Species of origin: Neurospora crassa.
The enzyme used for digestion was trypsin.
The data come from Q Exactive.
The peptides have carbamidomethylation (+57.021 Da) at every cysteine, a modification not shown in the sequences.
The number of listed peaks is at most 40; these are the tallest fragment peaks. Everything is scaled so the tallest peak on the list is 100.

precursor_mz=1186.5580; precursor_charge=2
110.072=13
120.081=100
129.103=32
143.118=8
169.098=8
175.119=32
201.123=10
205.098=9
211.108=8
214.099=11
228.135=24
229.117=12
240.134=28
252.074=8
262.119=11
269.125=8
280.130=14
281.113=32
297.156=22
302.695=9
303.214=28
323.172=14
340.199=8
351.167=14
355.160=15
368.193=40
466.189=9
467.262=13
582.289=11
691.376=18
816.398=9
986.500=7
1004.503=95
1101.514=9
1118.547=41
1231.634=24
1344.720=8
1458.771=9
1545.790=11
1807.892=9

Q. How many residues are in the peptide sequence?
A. Residue count: 21.

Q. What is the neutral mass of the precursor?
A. Evaluating 2 × (m/z − 1.00728) gives 2371.101 Da.

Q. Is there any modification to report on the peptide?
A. Yes; phosphorylation on S3.

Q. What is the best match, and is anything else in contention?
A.
#1 VQS(ph)AVDFSNLLNPSESTAEKR | near certain, 99%

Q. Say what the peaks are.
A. 120.081 [imm F] | 175.119 [y1] | 211.108 [b2-NH3] | 228.135 [b2] | 297.156 [b3-H3PO4] | 303.214 [y2] | 368.193 [b4-H3PO4] | 467.262 [b5-H3PO4] | 582.289 [b6-H3PO4] | 691.376 [y6] | 816.398 [b8-H3PO4] | 986.500 [y9-H2O] | 1004.503 [y9] | 1101.514 [y10-NH3] | 1118.547 [y10] | 1231.634 [y11] | 1344.720 [y12] | 1458.771 [y13] | 1545.790 [y14] | 1807.892 [y16]

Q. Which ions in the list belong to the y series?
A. y1, y2, y6, y9, y10, y11, y12, y13, y14 and y16.

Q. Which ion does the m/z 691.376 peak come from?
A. Peak at m/z 691.376, assigned y6: the last 6 residues (STAEKR), charge 1+.

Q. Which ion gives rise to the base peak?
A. The m/z 120.081 peak is imm F, meaning the immonium ion of phenylalanine.

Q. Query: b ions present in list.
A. b2.